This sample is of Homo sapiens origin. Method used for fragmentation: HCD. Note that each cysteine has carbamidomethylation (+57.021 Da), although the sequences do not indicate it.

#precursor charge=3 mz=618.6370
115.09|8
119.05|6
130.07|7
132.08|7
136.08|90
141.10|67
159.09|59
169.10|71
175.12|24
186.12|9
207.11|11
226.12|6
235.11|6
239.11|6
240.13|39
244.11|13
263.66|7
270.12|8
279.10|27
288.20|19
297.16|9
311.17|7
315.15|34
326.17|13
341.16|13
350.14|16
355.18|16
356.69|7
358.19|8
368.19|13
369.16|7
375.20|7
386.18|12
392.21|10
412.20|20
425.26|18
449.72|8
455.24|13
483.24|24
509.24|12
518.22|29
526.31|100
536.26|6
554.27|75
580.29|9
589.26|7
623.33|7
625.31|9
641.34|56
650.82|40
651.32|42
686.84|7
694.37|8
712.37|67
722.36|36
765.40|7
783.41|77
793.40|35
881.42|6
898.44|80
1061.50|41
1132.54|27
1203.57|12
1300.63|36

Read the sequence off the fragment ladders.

With m/z 618.6370 and charge 3+, the precursor has a neutral mass of 1852.889 Da.

y series, C-terminal end first, starting from the mass of water plus a proton (19.018):
y1 175.12: +156.10 = R
y2 288.20: +113.08 = L/I
y3 425.26: +137.06 = H
y4 526.31: +101.05 = T
y5 641.34: +115.03 = D
y6 712.37: +71.03 = A
y7 783.41: +71.04 = A
y8 898.44: +115.03 = D
y9 1061.50: +163.06 = Y
y10 1132.54: +71.04 = A
y11 1203.57: +71.03 = A
y12 1300.63: +97.06 = P
Spacing between the final y ion and MH+: 553.27 = an open gap

b series from the N-terminal end, starting value H+ (1.007):
b2 169.10: +168.09 = a mass that would fit A + P
b3 355.18: +186.08 = W
b4 412.20: +57.02 = G
b5 483.24: +71.04 = A
b6 554.27: +71.03 = A
b7 651.32: +97.05 = P
b8 722.36: +71.04 = A
b9 793.40: +71.04 = A

That gives [gap 168.09]WGAAPAAYDAADTHLR; these steps do not settle the rest. Mass does not tell L from I, so L stands for either.

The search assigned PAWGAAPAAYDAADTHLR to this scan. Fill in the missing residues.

- PA: calculated 168.090, observed 168.09
Peptide mass: 1852.886 Da (calculated).

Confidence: very strong
Fragment ions: y1 at 175.12, y2 at 288.20, y3 at 425.26, y4 at 526.31, y4++ at 263.66, y5 at 641.34, y6 at 712.37, y6++ at 356.69, y7 at 783.41, y7++ at 392.21, y8 at 898.44, y8++ at 449.72, y9 at 1061.50, y10 at 1132.54, y11 at 1203.57, y12 at 1300.63, y12++ at 650.82, b2 at 169.10, b3 at 355.18, b4 at 412.20, b5 at 483.24, b6 at 554.27, b7 at 651.32, b8 at 722.36, b9 at 793.40, y5-H2O at 623.33, y6-H2O at 694.37, y7-H2O at 765.40, b6-H2O at 536.26, a2 at 141.10, a5 at 455.24, int. AY-CO at 207.11, int. AY at 235.11, int. TH at 239.11, int. AAP at 240.13, int. WG at 244.11, int. YD at 279.10, int. GAAP at 297.16, int. AAPA at 311.17, int. AWG at 315.15, int. AYD at 350.14, int. AWGA at 386.18, int. PAAYD at 518.22, int. PAAYDA at 589.26, Imm-Y at 136.08, Imm-W at 159.09